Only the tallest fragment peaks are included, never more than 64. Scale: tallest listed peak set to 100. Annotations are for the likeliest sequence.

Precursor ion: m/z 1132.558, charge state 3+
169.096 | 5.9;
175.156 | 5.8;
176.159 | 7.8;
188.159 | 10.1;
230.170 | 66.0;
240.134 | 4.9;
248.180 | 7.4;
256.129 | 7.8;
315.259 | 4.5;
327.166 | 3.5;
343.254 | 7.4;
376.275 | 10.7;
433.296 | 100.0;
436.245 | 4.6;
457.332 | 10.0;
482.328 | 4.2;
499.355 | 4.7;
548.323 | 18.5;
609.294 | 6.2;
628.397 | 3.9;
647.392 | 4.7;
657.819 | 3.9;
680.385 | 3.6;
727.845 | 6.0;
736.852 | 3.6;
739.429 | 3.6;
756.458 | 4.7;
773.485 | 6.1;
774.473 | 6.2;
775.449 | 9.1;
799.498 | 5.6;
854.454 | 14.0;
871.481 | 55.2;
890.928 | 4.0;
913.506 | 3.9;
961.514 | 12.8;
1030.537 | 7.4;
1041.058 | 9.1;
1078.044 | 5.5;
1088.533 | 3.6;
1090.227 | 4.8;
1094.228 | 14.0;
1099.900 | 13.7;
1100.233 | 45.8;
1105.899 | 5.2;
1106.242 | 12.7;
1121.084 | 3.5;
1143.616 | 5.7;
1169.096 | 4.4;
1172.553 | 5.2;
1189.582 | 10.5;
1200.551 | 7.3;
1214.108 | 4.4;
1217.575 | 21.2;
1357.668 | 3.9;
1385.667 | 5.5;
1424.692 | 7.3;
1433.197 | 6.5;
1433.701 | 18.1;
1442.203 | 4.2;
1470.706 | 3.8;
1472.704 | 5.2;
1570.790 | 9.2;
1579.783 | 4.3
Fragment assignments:
y1 +K[TMT6plex]: 376.275
y2 +G: 433.296
y3 +D: 548.323
y4 +V: 647.392
y5 +Q: 775.449
y7 +GE: 961.514
b1 +[TMT6plex]-L: 343.254
b2 +R: 499.355
b3 +E: 628.397
b4 +Q: 756.458
b5 +D: 871.481
b5++: 436.245
b7 +C[Carbamidomethyl]G: 1088.533
b8 +E: 1217.575
b8++: 609.294
b9++ +P: 657.819
b10 +A: 1385.667
b11 +S: 1472.704
b11++: 736.852
b18++: 1078.044
y8-H3PO4: 1030.537
y9-H3PO4: 1143.616
y16-H3PO4++: 913.506
y19-H3PO4++: 1041.058
y22-H3PO4++: 1214.108
b2-NH3: 482.328
b4-NH3: 739.429
b5-NH3: 854.454
b8-NH3: 1200.551
b11-H2O++: 727.845
b15-H2O++: 890.928
b20-H3PO4++: 1169.096
b25-H3PO4++: 1433.197
a1: 315.259
a8: 1189.582
a10: 1357.668
prec-H3PO4+++: 1099.900
internal PA: 169.096
internal PAA: 240.134
internal PAS: 256.129
internal ASPA: 327.166
cleaved tag: 230.170
prec-H3PO4+++ M+1: 1100.233
b25-H3PO4++ M+1: 1433.701
Best candidate: [TMT6plex]-LREQDC[Carbamidomethyl]GEPASPAASISRLS[Phospho]GEQVDGK[TMT6plex]
P(correct): 85%
Competing matches: [TMT6plex]-LREQDC[Carbamidomethyl]GEPASPAAS[Phospho]ISRLSGEQVDGK[TMT6plex] (confidence 10%)
Positional isomers that this scan does not fully resolve.
Calculated monoisotopic mass: 3394.6594 Da | Explained intensity: 80% | Backbone bonds with an ion: 17 of 26 | Protein match: Frizzled-6 (FZD6, O60353) | Position in protein: 610-636 | Stretches of unproven order: C6-G7, P12-R18, L19-S20, G21-E22

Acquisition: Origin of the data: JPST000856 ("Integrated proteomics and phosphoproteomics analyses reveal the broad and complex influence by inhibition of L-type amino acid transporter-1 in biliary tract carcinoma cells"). The sample was obtained from Homo sapiens. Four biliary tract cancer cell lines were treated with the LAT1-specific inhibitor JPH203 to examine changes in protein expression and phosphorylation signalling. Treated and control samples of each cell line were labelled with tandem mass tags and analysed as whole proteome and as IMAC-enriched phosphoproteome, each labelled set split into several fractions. The sample: strain: KKU-213; material: biliary tract cancer cells; extract: IMAC phosphopeptide enrichment. Enzymatic digestion was performed using trypsin. Spectra from Q Exactive.